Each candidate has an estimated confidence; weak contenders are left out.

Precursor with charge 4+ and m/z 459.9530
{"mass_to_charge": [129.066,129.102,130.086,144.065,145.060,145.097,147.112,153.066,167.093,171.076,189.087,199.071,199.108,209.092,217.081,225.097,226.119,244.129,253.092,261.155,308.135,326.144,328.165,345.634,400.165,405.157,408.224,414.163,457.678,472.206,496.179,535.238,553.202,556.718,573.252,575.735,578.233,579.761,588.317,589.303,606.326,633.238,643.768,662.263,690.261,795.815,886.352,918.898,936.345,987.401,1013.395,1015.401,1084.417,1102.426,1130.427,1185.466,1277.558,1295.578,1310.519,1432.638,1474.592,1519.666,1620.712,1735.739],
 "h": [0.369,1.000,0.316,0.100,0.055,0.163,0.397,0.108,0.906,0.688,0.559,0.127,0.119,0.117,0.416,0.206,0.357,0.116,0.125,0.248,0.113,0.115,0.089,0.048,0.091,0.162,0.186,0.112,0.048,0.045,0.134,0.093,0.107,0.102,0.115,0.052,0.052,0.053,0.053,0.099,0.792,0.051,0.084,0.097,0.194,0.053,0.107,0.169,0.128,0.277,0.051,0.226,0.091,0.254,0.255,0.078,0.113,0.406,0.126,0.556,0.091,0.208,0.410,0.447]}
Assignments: y1 = 147.112, y2 = 261.155, y3 = 408.224, y5 = 606.326, y9^2 = 579.761, y10 = 1295.578, y11 = 1432.638, y12 = 1519.666, y13 = 1620.712, y14 = 1735.739, b2 = 217.081, b4 = 405.157, y1-H2O = 129.102, y1-NH3 = 130.086, y2-NH3 = 244.129, y5-H2O = 588.317, y5-NH3 = 589.303, y10-H2O = 1277.558, b2-H2O = 199.071, b11-H2O = 1310.519, a2 = 189.087, prec^2 = 918.898, PT internal = 199.108, SH internal = 225.097, HD internal = 253.092, TSH-H2O internal = 308.135, TSH internal = 326.144, HDQD internal = 496.179, DQDH(cam) internal = 553.202
Assignment: TDTSHHDQDH(cam)PTFNK
Confidence: 45%
Alternative assignments: TDTSHHD(cam)QDHPTFNK (10%); TDTSHHDQD(cam)HPTFNK (10%); TDTSHH(cam)DQDHPTFNK (5%); none of these (30%)
Precursor neutral mass: 1835.783 Da

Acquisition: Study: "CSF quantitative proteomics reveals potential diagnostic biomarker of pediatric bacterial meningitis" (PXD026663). Sample organism: Homo sapiens. The sample: material: cerebrospinal fluid. Protein digestion was performed with trypsin. These spectra were measured on Q Exactive. The peak lists were processed by MaxQuant, which moves fragments of known charge to their 1+ m/z.